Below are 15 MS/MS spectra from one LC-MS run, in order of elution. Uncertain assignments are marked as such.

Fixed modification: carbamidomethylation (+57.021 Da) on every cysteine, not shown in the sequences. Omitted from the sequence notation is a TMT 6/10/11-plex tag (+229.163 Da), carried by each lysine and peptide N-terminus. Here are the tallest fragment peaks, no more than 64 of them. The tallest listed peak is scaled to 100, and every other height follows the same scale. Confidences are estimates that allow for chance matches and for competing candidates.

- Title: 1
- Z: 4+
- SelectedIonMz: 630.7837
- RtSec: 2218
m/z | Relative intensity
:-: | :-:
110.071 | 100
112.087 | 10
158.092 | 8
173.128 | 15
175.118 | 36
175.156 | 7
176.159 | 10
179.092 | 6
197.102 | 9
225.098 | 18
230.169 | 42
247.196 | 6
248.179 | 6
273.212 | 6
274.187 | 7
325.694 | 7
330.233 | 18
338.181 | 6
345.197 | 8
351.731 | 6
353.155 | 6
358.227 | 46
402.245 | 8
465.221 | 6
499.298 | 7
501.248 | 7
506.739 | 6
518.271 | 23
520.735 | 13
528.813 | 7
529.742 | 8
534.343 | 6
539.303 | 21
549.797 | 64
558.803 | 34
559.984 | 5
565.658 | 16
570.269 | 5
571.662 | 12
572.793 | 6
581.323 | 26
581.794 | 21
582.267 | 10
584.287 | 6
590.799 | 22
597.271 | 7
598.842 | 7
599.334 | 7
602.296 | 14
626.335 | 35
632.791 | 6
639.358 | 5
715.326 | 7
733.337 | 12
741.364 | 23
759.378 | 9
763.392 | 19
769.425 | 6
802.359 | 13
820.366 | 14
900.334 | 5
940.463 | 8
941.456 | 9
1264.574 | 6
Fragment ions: 175.118 [y1], 274.187 [y2], 402.245 [y3], 539.303 [y4], 626.335 [y5], 763.392 [y6], 597.271 [y12^2], 1264.574 [y13], 632.791 [y13^2], 345.197 [b1], 158.092 [y1-17], 501.248 [b3-98], 602.296 [b4-98], 733.337 [b5-98], 820.366 [b6-98], 900.334 [b6-18], 529.742 [b8-98^2], 338.181 [internal-HTV], 353.155 [internal-SHQ], 110.071 [immonium H], 112.087 [immonium R-17], 230.169 [tag ion]
Candidates, best first: {"DSS[+79.9663]TMSHTVAGGGSGDHSHQVR selected as M+1": 0.40, "DS[+79.9663]STMSHTVAGGGSGDHSHQVR selected as M+1": 0.35, "DSST[+79.9663]MSHTVAGGGSGDHSHQVR selected as M+1": 0.20}
Localization is not certain.
Protein match: Protein kinase C iota type (PRKCI, P41743) | Location: 6-27

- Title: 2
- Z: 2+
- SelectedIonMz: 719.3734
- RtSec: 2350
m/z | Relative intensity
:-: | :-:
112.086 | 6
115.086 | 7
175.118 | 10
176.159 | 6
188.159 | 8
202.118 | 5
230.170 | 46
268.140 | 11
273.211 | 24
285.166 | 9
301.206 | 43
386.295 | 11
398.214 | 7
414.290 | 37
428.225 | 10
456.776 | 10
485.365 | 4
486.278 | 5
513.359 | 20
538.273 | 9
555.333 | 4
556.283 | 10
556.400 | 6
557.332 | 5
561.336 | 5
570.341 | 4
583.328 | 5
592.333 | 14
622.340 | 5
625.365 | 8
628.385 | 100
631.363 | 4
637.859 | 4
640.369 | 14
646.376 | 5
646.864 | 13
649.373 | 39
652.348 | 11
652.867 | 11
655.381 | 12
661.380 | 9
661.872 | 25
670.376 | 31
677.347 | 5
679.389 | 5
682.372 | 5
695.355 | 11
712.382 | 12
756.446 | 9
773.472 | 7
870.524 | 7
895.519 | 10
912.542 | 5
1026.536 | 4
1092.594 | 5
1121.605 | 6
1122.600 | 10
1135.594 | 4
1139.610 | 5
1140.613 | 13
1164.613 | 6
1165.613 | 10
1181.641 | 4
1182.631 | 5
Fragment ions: 175.118 [y1], 301.206 [b1], 414.290 [b2], 513.359 [b3], 628.385 [b4], 756.446 [b5], 912.542 [b6], 456.776 [b6^2], 428.225 [y4-98], 712.382 [y6-98], 895.519 [b6-17], 583.328 [b9-98^2], 273.211 [a1], 386.295 [a2], 485.365 [a3], 285.166 [internal-QR], 112.086 [immonium R-17], 230.170 [tag ion]
Candidates, best first: {"AIVDQRPSS[+79.9663]R": 0.65, "AIVDQRPS[+79.9663]SR": 0.35}
Localization is not certain.
Protein match: Gap junction alpha-1 protein (GJA1, P17302) | Location: 357-366

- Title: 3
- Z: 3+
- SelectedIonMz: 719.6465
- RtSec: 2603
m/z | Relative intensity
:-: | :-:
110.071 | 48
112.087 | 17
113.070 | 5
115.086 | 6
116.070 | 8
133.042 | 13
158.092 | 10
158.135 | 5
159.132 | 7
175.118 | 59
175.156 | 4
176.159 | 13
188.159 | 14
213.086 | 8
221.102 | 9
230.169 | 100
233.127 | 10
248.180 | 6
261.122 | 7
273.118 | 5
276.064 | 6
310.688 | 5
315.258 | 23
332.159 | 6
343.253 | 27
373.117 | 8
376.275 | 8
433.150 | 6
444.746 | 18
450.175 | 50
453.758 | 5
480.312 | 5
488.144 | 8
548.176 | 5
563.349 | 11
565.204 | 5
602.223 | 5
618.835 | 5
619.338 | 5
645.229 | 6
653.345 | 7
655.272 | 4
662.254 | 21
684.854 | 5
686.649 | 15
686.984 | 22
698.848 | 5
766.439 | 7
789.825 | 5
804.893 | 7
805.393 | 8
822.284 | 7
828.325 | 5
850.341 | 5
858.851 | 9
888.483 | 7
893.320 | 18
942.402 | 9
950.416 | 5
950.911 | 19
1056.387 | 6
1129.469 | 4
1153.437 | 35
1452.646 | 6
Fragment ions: 175.118 [y1], 450.175 [y3], 565.204 [y4], 662.254 [y5], 822.284 [y6], 893.320 [y7], 1056.387 [y8], 1153.437 [y9], 655.272 [y10^2], 343.253 [b1], 480.312 [b2], 158.092 [y1-17], 273.118 [y2-17], 433.150 [y3-17], 548.176 [y4-17], 645.229 [y5-17], 789.825 [y13-98^2], 563.349 [b3-98], 310.688 [b4-98^2], 618.835 [b9-98^2], 698.848 [b10-98^2], 804.893 [b12-98^2], 315.258 [a1], 686.649 [prec-98^3], 213.086 [internal-PD], 233.127 [internal-PY-28], 261.122 [internal-PY], 276.064 [internal-DC], 332.159 [internal-PYA], 373.117 [internal-CPD], 488.144 [internal-PDCD], 110.071 [immonium H], 112.087 [immonium R-17], 133.042 [immonium C(cam)], 230.169 [tag ion], 619.338 [b9-98^2 M+1], 686.984 [prec-98^3 M+1], 805.393 [b12-98^2 M+1]
Candidates, best first: {"IHT[+79.9663]GERPYACPDCDR selected as M+1": 0.99}
Bond coverage: 11 of 14 | Protein match: DNA-binding protein REPIN1 (REPIN1, Q9BWE0) | Location: 508-522

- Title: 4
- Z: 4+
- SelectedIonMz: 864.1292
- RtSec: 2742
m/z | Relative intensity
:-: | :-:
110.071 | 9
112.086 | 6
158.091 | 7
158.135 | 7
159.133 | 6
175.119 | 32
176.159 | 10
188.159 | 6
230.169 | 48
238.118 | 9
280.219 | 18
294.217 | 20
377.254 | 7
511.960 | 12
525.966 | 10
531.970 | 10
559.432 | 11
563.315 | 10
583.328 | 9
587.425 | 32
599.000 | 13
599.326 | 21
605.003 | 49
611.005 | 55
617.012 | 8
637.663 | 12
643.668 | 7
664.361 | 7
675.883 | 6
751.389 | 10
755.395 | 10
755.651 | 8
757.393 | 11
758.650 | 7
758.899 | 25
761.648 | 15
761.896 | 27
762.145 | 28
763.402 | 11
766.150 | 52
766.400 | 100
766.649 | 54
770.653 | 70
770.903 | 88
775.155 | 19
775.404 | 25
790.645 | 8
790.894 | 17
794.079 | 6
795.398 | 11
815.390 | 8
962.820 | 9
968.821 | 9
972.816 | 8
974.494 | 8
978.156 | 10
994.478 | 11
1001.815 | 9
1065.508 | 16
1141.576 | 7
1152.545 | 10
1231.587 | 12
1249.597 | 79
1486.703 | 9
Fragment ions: 175.119 [y1], 563.315 [y5], 664.361 [y6], 751.389 [y7], 994.478 [y10], 1065.508 [y11], 1152.545 [y12], 1249.597 [y13], 587.425 [b1], 294.217 [b1^2], 158.091 [y1-17], 1231.587 [y13-18], 1486.703 [y16-98], 377.254 [b3-98^2], 559.432 [a1], 112.086 [immonium R-17], 230.169 [tag ion]
Candidates, best first: {"KPS[+79.9663]GGSS[+79.9663]RGNS[+79.9663]RPGT[+79.9663]PSAEGGSTSSTLR": 0.30, "KPS[+79.9663]GGS[+79.9663]SRGNS[+79.9663]RPGT[+79.9663]PSAEGGSTSSTLR": 0.25, "KPS[+79.9663]GGS[+79.9663]S[+79.9663]RGNSRPGT[+79.9663]PSAEGGSTSSTLR": 0.25, "other": 0.20}
Localization is not certain.

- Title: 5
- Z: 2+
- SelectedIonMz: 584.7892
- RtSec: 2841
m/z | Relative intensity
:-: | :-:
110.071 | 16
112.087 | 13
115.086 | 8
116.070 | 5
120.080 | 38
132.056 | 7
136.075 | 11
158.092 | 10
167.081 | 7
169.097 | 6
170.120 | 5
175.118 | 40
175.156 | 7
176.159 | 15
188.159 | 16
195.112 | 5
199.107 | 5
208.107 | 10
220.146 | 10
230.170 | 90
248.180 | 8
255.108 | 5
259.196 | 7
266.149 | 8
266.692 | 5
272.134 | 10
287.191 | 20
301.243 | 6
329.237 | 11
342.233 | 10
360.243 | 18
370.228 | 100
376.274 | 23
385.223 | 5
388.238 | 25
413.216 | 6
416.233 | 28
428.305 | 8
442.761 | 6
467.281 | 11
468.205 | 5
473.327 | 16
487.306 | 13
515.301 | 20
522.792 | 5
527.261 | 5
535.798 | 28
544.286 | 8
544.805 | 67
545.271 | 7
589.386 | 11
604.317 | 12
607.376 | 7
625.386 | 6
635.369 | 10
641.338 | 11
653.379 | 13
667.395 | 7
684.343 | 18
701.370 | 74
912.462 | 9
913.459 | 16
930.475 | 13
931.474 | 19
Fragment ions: 175.118 [y1], 604.317 [y5], 701.370 [y6], 287.191 [b1], 468.205 [b2], 158.092 [y1-17], 272.134 [y2-17], 684.343 [y6-17], 370.228 [b2-98], 467.281 [b3-98], 635.369 [b5-98], 259.196 [a1], 535.798 [prec-98^2], 266.149 [internal-PPA], 413.216 [internal-PPAF], 527.261 [internal-PPAFN], 112.087 [immonium R-17], 120.080 [immonium F], 230.170 [tag ion]
Candidates, best first: {"GT[+79.9663]PPAFNR": 0.99}
Bond coverage: 4 of 7 | Protein match: Non-POU domain-containing octamer-binding protein (NONO, Q15233) | Location: 449-456

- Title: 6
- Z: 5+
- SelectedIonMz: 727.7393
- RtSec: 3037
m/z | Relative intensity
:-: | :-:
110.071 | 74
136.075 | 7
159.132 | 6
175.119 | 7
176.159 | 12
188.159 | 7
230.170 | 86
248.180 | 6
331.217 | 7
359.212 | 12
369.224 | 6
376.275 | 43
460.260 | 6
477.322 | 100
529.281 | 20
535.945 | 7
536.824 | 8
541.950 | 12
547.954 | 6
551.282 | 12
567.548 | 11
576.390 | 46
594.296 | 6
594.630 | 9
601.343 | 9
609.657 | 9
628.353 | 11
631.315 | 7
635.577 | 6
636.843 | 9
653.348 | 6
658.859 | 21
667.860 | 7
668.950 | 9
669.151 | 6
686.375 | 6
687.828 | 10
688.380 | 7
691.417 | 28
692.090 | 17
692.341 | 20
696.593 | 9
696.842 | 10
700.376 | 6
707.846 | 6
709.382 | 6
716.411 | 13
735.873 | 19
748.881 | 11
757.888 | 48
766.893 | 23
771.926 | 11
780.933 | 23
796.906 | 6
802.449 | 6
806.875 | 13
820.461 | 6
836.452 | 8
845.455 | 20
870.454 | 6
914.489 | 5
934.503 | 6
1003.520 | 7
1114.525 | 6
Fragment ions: 376.275 [y1], 477.322 [y2], 576.390 [y3], 691.417 [y4], 820.461 [y5], 934.503 [y6], 359.212 [b1], 460.260 [b2], 707.846 [b8^2], 802.449 [y5-18], 1003.520 [y7-98], 716.411 [y9-98^2], 780.933 [y10-98^2], 845.455 [y11-98^2], 529.281 [b3-98], 628.353 [b4-98], 536.824 [b6-98^2], 601.343 [b7-98^2], 658.859 [b8-98^2], 806.875 [b10-98^2], 331.217 [a1], 110.071 [immonium H], 230.170 [tag ion]
Candidates, best first: {"ETS[+79.9663]VSKEDT[+79.9663]DHEEKAS[+79.9663]NEDVTK": 0.80, "ETSVS[+79.9663]KEDT[+79.9663]DHEEKAS[+79.9663]NEDVTK": 0.15}
Localization is not certain.
Protein match: PC4 and SFRS1-interacting protein (PSIP1, O75475) | Location: 114-135

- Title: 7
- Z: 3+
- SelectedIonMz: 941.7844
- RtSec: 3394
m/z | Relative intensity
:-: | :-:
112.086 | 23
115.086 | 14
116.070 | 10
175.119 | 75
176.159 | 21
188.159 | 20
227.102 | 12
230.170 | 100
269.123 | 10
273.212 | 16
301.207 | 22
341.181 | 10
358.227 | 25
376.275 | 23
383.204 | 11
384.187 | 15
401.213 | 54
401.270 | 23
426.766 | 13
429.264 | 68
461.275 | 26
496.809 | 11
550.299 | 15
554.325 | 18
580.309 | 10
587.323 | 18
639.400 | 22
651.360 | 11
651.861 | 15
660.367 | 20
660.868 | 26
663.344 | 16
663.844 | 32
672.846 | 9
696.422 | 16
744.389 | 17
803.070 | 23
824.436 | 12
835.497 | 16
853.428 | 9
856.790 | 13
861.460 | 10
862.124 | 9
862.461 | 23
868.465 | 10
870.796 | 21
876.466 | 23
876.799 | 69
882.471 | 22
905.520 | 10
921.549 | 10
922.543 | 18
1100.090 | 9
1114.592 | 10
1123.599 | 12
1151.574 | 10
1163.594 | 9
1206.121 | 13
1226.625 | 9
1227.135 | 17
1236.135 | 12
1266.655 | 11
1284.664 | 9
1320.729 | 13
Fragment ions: 175.119 [y1], 401.213 [y3], 744.389 [y6], 301.207 [b1], 358.227 [b2], 429.264 [b3], 639.400 [b5], 696.422 [b6], 426.766 [b7^2], 1284.664 [b11], 383.204 [y3-18], 384.187 [y3-17], 882.471 [y7-18], 663.344 [y12-98^2], 853.428 [y16-98^2], 835.497 [b7-17], 921.549 [b8-98], 461.275 [b8-98^2], 1266.655 [b11-18], 651.360 [b12-98^2], 273.212 [a1], 401.270 [a3], 112.086 [immonium R-17], 230.170 [tag ion], 651.861 [b12-98^2 M+1], 663.844 [y12-98^2 M+1]
Candidates, best first: {"AGAPLGRS[+79.9663]PAPDSAS[+79.9663]PTRLTEPER selected as M+1": 0.55, "AGAPLGRS[+79.9663]PAPDS[+79.9663]ASPTRLTEPER selected as M+1": 0.25, "AGAPLGRS[+79.9663]PAPDSASPT[+79.9663]RLTEPER selected as M+1": 0.15}
Localization is not certain.
Protein match: T-box transcription factor TBX2 (TBX2, Q13207) | Location: 372-395

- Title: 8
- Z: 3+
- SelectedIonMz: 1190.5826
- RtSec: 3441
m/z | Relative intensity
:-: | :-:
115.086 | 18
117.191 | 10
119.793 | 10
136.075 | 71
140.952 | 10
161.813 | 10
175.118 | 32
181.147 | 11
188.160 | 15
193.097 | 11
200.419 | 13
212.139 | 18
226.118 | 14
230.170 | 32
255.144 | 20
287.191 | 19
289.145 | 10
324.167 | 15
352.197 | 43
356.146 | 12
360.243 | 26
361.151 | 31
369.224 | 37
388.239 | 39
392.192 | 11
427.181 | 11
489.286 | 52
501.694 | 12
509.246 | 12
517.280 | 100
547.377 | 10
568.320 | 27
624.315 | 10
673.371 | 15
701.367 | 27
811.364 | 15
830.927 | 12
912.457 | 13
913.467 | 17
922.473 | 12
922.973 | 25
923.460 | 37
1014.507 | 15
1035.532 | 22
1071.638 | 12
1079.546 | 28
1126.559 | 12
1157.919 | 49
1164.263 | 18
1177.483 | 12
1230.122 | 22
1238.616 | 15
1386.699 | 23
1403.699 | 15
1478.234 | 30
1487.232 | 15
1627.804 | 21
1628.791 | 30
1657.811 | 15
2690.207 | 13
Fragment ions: 175.118 [y1], 369.224 [y3], 568.320 [y5], 923.460 [y8], 1079.546 [y10], 1627.804 [y16], 287.191 [b1], 388.239 [b2], 517.280 [b3], 701.367 [b5], 912.457 [b8], 1238.616 [b11], 255.144 [y2-17], 352.197 [y3-17], 922.473 [b17-98^2], 360.243 [a2], 489.286 [a3], 673.371 [a5], 226.118 [internal-PQ], 356.146 [internal-PEE], 427.181 [internal-PEEA], 230.170 [tag ion], 913.467 [b8 M+1], 922.973 [b17-98^2 M+1]
Candidates, best first: {"GTEPSPGGTPQPSRPVS[+79.9663]PAGPPEGVPEEAQPPR selected as M+1": 0.50, "GTEPSPGGT[+79.9663]PQPSRPVSPAGPPEGVPEEAQPPR selected as M+1": 0.20, "GTEPSPGGTPQPS[+79.9663]RPVSPAGPPEGVPEEAQPPR selected as M+1": 0.15}
Localization is not certain.
Protein match: B-cell CLL/lymphoma 7 protein family member C (BCL7C, Q8WUZ0) | Location: 110-142

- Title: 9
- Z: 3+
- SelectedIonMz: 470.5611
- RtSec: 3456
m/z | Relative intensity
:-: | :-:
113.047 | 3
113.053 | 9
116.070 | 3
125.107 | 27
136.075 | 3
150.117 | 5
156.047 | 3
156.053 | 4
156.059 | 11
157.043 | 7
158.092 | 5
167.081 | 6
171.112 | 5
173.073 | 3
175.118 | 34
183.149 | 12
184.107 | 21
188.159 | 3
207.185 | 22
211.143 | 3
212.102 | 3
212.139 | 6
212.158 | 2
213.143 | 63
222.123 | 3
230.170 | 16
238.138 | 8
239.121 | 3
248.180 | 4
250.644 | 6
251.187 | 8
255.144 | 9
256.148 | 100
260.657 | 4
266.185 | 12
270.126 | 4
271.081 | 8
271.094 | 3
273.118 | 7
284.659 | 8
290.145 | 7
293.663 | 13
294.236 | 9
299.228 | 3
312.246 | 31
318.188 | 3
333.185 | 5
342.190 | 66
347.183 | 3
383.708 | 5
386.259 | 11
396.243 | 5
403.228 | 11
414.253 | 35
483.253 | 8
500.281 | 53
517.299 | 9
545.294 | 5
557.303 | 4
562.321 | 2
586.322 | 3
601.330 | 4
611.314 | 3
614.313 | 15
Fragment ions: 175.118 [y1], 290.145 [y2], 403.228 [y3], 500.281 [y4], 250.644 [y4^2], 601.330 [y5], 414.253 [b2], 545.294 [b3], 158.092 [y1-17], 273.118 [y2-17], 483.253 [y4-17], 396.243 [b2-18], 614.313 [b4-98], 299.228 [a1], 386.259 [a2], 517.299 [a3], 230.170 [tag ion]
Candidates, best first: {"PSMS[+79.9663]PTPLDR": 0.95}
Bond coverage: 7 of 9 | Protein match: Serine/arginine repetitive matrix protein 2 (SRRM2, Q9UQ35) | Location: 2120-2129

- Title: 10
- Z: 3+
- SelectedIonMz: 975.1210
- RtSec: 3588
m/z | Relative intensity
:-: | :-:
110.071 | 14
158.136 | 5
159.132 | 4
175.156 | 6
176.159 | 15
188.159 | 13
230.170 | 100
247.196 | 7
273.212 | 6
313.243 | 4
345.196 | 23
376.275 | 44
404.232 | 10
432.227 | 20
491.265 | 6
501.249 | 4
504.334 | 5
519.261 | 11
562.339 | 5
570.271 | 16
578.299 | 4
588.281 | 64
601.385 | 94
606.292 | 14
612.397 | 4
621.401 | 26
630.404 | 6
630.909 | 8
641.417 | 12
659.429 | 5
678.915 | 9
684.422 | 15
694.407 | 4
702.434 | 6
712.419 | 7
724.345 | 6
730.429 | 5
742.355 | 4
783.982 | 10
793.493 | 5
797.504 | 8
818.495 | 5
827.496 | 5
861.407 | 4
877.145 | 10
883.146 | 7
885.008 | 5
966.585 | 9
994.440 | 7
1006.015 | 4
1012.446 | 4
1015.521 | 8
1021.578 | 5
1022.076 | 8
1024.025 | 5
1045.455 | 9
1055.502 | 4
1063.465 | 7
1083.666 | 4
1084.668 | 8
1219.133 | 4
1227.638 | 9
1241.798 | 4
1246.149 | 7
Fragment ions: 376.275 [y1], 504.334 [y2], 601.385 [y3], 345.196 [b1], 432.227 [b2], 519.261 [b3], 684.422 [y4-98], 797.504 [y5-98], 1241.798 [y7-98], 621.401 [y7-98^2], 678.915 [y8-98^2], 783.982 [y10-98^2], 501.249 [b3-18], 588.281 [b4-98], 742.355 [b6-98], 994.440 [b8-98], 404.232 [a2], 491.265 [a3], 110.071 [immonium H], 230.170 [tag ion]
Candidates, best first: {"DSSS[+79.9663]PGHDS[+79.9663]PLDSKIT[+79.9663]PQK": 0.65, "DSSS[+79.9663]PGHDS[+79.9663]PLDS[+79.9663]KITPQK": 0.30}
Localization is not certain.
Protein match: Treslin (TICRR, Q7Z2Z1) | Location: 1159-1177

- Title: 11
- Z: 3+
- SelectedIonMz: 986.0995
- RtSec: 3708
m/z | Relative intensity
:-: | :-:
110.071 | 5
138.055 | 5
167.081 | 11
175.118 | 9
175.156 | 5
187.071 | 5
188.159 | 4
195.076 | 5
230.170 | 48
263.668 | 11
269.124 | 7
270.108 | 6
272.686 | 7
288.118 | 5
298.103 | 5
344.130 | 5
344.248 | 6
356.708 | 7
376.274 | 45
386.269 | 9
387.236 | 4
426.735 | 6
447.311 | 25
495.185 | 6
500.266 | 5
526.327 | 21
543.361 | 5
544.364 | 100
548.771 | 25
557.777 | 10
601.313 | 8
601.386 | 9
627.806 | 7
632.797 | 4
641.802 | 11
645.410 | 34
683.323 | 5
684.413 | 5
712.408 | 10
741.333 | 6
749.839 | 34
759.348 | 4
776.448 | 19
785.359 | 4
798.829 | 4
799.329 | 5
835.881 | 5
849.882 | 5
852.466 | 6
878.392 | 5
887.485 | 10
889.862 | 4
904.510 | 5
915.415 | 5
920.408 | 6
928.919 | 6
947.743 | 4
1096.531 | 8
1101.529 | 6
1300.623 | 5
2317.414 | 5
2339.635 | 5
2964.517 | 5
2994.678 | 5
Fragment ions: 376.274 [y1], 447.311 [y2], 544.364 [y3], 272.686 [y3^2], 645.410 [y4], 776.448 [y5], 904.510 [y6], 386.269 [b1], 887.485 [y6-17], 526.327 [b3-98], 263.668 [b3-98^2], 712.408 [b4-98], 356.708 [b4-98^2], 500.266 [b7-98^2], 557.777 [b8-98^2], 798.829 [b12-18^2], 187.071 [internal-GE], 270.108 [internal-ASE-18], 288.118 [internal-ASE], 230.170 [tag ion], 799.329 [b12-18^2 M+1]
Candidates, best first: {"RAS[+79.9663]WASEN[+0.9840]GETDAEGT[+79.9663]QMTPAK": 0.85, "other": 0.15}
Bond coverage: 7 of 21 | Protein match: General transcription factor 3C polypeptide 1 (GTF3C1, Q12789) | Location: 1863-1884

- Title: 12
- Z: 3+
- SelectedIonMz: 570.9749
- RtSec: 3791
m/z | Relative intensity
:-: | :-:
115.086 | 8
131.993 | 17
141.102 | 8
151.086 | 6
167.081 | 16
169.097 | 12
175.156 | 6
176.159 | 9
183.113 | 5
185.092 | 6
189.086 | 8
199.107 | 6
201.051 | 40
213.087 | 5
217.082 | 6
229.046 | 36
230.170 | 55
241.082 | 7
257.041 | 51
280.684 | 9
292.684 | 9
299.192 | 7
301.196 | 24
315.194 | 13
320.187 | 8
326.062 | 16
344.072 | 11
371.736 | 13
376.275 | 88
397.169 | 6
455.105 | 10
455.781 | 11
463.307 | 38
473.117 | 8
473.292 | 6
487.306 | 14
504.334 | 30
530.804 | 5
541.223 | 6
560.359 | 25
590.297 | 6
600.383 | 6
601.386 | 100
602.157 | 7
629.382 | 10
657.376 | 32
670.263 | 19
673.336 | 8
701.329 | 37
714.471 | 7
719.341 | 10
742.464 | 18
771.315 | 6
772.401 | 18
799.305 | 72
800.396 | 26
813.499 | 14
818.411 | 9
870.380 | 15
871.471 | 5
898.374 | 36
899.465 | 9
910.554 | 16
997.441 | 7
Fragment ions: 376.275 [y1], 504.334 [y2], 601.386 [y3], 301.196 [y3^2], 714.471 [y4], 397.169 [b1], 541.223 [b3], 670.263 [b4], 799.305 [b5], 898.374 [b6], 997.441 [b7], 487.306 [y2-17], 292.684 [y3-17^2], 701.329 [b5-98], 800.396 [b6-98], 899.465 [b7-98], 771.315 [a5], 870.380 [a6], 230.170 [tag ion]
Candidates, best first: {"S[+79.9663]SGEEVVIPQK": 0.85, "SS[+79.9663]GEEVVIPQK": 0.15}
Localization is not certain.
Bond coverage: 9 of 10 | Protein match: Nucleolin (NCL, P19338) | Location: 41-51

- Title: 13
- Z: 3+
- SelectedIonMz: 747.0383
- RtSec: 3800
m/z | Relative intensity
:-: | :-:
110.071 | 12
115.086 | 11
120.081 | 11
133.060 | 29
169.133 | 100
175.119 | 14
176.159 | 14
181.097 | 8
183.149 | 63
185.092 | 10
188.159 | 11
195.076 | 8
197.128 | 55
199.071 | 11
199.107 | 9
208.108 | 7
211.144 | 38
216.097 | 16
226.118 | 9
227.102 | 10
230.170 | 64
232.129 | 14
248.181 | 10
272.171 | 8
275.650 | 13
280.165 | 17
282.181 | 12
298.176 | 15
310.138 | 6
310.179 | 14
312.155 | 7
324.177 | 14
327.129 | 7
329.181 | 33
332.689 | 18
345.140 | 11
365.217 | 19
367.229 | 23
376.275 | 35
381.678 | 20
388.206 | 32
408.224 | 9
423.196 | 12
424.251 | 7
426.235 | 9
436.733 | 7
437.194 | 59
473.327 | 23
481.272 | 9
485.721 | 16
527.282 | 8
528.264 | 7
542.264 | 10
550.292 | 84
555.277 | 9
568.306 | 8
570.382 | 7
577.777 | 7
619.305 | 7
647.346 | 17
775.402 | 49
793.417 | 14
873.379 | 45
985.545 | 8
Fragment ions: 133.060 [y1], 232.129 [y2], 329.181 [y3], 367.229 [b1], 424.251 [b2], 481.272 [b3], 873.379 [b6], 437.194 [b6^2], 485.721 [b7^2], 542.264 [b8^2], 577.777 [b9^2], 312.155 [y3-17], 550.292 [b4-98], 275.650 [b4-98^2], 647.346 [b5-98], 324.177 [b5-98^2], 775.402 [b6-98], 388.206 [b6-98^2], 436.733 [b7-98^2], 985.545 [b8-98], 619.305 [b10-18^2], 280.165 [internal-PLS-18], 282.181 [internal-PLA], 298.176 [internal-PLS], 327.129 [internal-SQE-18], 345.140 [internal-SQE], 426.235 [internal-PLSQ], 555.277 [internal-PLSQE], 110.071 [immonium H], 230.170 [tag ion]
Candidates, best first: {"HGGS[+79.9663]PQPLATTPLSQEPVN": 0.99}
Bond coverage: 10 of 18 | Protein match: Serine/arginine repetitive matrix protein 2 (SRRM2, Q9UQ35) | Location: 374-392

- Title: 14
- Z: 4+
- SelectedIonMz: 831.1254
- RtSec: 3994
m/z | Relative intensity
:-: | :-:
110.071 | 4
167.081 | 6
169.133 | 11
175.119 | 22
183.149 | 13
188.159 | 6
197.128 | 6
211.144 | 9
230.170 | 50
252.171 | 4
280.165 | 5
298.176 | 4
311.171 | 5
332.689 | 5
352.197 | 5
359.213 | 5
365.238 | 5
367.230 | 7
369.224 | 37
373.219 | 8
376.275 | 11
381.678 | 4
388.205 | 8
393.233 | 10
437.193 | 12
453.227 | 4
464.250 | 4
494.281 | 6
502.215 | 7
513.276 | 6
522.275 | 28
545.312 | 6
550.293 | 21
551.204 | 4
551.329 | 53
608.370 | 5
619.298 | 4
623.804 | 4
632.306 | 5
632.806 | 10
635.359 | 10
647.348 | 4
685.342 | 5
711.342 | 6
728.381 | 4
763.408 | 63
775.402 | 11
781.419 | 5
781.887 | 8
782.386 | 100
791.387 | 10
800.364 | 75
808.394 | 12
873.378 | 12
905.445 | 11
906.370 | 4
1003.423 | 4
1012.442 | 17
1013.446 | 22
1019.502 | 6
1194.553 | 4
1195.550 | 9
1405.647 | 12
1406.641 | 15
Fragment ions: 175.119 [y1], 373.219 [y3], 551.204 [y9^2], 367.230 [b1], 873.378 [b6], 437.193 [b6^2], 513.276 [y5-98], 906.370 [y8-98], 1003.423 [y9-98], 502.215 [y9-98^2], 550.293 [b4-98], 647.348 [b5-98], 775.402 [b6-98], 388.205 [b6-98^2], 619.298 [b10-18^2], 110.071 [immonium H], 230.170 [tag ion]
Candidates, best first: {"HGGS[+79.9663]PQPLATTPLSQEPVNPPS[+79.9663]EAS[+79.9663]PTR": 0.85, "other": 0.15}
Bond coverage: 5 of 27 | Protein match: Serine/arginine repetitive matrix protein 2 (SRRM2, Q9UQ35) | Location: 374-401

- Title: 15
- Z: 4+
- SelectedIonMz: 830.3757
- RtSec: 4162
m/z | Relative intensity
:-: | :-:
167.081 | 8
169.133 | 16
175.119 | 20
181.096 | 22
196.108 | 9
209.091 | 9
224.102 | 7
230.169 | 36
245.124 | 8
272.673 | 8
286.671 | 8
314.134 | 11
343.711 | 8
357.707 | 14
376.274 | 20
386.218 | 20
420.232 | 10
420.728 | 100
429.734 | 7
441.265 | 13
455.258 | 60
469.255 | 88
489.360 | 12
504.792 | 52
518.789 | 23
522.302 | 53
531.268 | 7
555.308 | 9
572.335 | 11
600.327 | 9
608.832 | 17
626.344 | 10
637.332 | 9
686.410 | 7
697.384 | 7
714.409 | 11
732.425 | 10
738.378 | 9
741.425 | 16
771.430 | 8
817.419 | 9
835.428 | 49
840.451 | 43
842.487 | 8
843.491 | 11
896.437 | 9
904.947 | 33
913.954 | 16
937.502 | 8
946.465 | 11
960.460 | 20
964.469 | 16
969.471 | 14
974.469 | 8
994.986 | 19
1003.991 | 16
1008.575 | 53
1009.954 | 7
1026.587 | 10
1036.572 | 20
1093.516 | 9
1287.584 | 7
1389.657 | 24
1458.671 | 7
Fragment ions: 175.119 [y1], 522.302 [y4], 637.332 [y5], 738.378 [y6], 835.428 [y7], 964.469 [y8], 1093.516 [y9], 1389.657 [y12], 572.335 [b3], 286.671 [b3^2], 714.409 [b5], 357.707 [b5^2], 771.430 [b6], 386.218 [b6^2], 245.124 [y2-17], 817.419 [y7-18], 946.465 [y8-18], 1458.671 [y13-98], 904.947 [y16-98^2], 555.308 [b3-17], 626.344 [b4-17], 697.384 [b5-17], 840.451 [b7-98], 420.728 [b7-98^2], 937.502 [b8-98], 469.255 [b8-98^2], 1036.572 [b9-98], 518.789 [b9-98^2], 686.410 [a5], 314.134 [internal-PTD], 230.169 [tag ion]
Candidates, best first: {"RGEAAGS[+79.9663]PVPT[+79.9663]PPRS[+79.9663]PAQEEPTDFLSR": 0.95}
Bond coverage: 11 of 26 | Protein match: Bcl-2-like protein 12 (BCL2L12, Q9HB09) | Location: 23-49

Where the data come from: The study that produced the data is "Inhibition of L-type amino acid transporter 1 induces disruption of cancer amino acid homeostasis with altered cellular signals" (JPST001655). Sample species: Homo sapiens. Sample details: material: biliary tract cancer cells; strain: KKU-055; time: 30 min; extract: Fe(III)-IMAC phosphopeptide enrichment. Proteins were proteolysed with trypsin. For these measurements the instrument was Q Exactive.